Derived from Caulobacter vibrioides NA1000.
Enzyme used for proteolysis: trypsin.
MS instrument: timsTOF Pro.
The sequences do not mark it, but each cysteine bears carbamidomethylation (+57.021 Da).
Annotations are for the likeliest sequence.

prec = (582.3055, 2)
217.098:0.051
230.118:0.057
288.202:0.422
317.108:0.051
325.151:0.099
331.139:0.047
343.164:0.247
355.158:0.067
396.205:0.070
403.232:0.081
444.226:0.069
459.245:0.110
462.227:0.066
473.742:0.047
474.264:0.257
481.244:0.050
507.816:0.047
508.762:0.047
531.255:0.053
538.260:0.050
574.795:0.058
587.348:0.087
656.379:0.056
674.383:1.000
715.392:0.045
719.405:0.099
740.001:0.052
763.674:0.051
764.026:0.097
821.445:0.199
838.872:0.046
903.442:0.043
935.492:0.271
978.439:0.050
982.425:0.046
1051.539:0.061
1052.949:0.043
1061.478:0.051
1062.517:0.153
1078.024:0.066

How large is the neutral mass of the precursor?
1162.596 Da. Working: subtract the proton mass 1.00728 from the m/z, then multiply by 2.

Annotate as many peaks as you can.
* 288.202 = y2 +LR
* 403.232 = y3 +D
* 474.264 = y4 +A
* 587.348 = y5 +L
* 674.383 = y6 +S
* 821.445 = y7 +F
* 935.492 = y8 +N
* 343.164 = b3 +LDN
* 656.379 = y6-H2O
* 459.245 = y8-H2O++
* 325.151 = b3-H2O

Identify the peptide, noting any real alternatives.
  LDNFSLADLR (prob. 99%)

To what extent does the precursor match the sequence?
Error in ppm: -1.5 (calculated m/z 582.3064).

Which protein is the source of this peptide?
Probable nicotinate-nucleotide pyrophosphorylase [carboxylating] (CCNA_03009, A0A0H3CB69), residues 220 to 229.

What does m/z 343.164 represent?
The ion b3 gives the peak at m/z 343.164; it corresponds to the first 3 residues (LDN), charge 1+.